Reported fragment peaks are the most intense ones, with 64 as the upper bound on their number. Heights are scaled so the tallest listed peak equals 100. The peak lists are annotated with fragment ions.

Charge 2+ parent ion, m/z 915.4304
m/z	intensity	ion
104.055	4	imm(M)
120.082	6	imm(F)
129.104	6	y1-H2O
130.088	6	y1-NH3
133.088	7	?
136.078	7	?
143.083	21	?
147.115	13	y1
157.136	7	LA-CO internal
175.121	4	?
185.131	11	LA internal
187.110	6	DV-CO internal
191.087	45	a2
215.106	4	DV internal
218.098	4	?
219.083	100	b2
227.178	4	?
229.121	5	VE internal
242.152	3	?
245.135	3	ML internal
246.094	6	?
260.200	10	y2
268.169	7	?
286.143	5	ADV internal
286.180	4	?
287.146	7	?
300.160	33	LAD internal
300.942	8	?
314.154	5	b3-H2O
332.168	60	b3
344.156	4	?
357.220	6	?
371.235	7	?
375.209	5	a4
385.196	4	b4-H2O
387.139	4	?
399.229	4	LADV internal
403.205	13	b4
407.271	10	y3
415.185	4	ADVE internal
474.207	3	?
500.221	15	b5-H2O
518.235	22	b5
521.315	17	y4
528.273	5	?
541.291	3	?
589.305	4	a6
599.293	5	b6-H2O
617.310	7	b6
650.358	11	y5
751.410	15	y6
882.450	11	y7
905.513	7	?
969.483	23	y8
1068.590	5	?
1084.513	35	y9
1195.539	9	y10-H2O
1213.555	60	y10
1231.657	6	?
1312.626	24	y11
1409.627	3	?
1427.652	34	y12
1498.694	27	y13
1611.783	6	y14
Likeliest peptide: SMLADVEDSMTENFIK 0.99
Modified residues: none
Calculated mass: 1828.8223 Da
Mass error: +13.1 ppm
Bond coverage: 14 of 15
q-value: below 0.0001
Neutral mass: 1828.846 Da

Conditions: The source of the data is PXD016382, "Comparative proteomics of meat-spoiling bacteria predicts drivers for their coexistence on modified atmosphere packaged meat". Sample conditions: material: bacterial cells; medium: meat simulation medium; time: exponential growth phase. Digestion was done with trypsin. Precursors were fragmented using HCD; instrument: Q Exactive HF-X.